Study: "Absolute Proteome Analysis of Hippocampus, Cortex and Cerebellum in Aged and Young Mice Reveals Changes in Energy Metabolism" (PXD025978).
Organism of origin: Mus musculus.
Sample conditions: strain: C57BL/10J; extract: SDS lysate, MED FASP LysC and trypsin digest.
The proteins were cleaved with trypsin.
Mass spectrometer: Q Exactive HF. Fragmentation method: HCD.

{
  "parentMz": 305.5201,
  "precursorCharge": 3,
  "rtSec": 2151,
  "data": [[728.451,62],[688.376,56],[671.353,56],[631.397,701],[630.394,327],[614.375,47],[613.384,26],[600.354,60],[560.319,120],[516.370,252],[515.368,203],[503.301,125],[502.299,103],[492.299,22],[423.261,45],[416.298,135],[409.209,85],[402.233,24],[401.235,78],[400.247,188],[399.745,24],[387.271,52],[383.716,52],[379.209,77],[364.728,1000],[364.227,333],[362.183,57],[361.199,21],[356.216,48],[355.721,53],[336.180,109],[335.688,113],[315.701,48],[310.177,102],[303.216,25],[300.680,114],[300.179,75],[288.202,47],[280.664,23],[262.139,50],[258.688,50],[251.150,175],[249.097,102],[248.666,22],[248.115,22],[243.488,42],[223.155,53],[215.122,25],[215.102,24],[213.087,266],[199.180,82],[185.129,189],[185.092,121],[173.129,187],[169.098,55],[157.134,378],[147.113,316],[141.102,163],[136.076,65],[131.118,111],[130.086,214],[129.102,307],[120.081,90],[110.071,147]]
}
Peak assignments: [(110.071, "immonium H"), (129.102, "y1-H2O"), (130.086, "y1-NH3"), (136.076, "immonium Y"), (147.113, "y1"), (199.180, "a2"), (280.664, "y4++"), (310.177, "y2"), (336.180, "y5-NH3++"), (401.235, "y6++"), (423.261, "y3"), (492.299, "b4"), (560.319, "y4"), (671.353, "y5-NH3"), (688.376, "y5")]
Assignment: LLQHLYK
Confidence in the match: 99%
Elemental formula: C44H71N11O10; Monoisotopic mass: 913.5385 Da; Error: -0.1 ppm; From protein: Heat shock 70 kDa protein 13 (Hspa13, Q8BM72); Protein positions: 263-269; Organism: Mus musculus